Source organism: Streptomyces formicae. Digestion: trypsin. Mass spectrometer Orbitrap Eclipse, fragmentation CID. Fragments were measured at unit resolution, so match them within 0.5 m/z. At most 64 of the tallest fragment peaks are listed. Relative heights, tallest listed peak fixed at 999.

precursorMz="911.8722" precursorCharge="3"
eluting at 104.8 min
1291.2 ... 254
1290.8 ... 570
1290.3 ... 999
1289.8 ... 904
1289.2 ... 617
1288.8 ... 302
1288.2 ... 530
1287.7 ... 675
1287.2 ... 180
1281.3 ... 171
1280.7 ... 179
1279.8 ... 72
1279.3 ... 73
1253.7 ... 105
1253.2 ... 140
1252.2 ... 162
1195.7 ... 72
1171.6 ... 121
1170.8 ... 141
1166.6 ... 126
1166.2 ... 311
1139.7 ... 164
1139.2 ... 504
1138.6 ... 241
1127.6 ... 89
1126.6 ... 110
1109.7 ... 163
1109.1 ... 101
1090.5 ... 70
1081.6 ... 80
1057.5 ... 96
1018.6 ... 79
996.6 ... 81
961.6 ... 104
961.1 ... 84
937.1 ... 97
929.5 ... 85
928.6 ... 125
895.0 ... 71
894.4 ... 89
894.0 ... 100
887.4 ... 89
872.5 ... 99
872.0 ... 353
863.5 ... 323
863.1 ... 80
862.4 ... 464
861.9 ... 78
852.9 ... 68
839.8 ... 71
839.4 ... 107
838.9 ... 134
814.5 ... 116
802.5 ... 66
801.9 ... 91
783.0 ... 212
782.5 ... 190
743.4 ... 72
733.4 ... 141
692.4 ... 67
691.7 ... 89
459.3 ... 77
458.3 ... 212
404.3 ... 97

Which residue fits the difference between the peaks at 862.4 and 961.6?
The gap equals 99.2 and corresponds to valine (V), which has a residue mass of 99.1.

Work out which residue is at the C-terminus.
Arginine, symbol R.

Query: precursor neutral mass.
M = (m/z − 1.00728) × 3 = 2732.595 Da.

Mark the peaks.
862.4 b5 | 1166.2 y19++ | 1138.6 b16++ | 458.3 y4 | 782.5 b9++ | 1280.7 b19++ | 733.4 b4 | 1170.8 y11 | 838.9 b10++ | 928.6 y9 | 1171.6 y11 13C | 814.5 y8 | 961.6 b6 | 1109.1 y18++ | 404.3 b1 | 1057.5 y10 | 801.9 y12++ | 887.4 y14++ | 929.5 y9 13C | 1081.6 b15++ | 1018.6 b7 | 459.3 y4 13C | 743.4 y7 | 1195.7 b17++

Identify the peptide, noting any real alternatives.
1. (tmtpro)-VISEEVGLK(tmtpro)LENAGLDLLGR, probability 0.99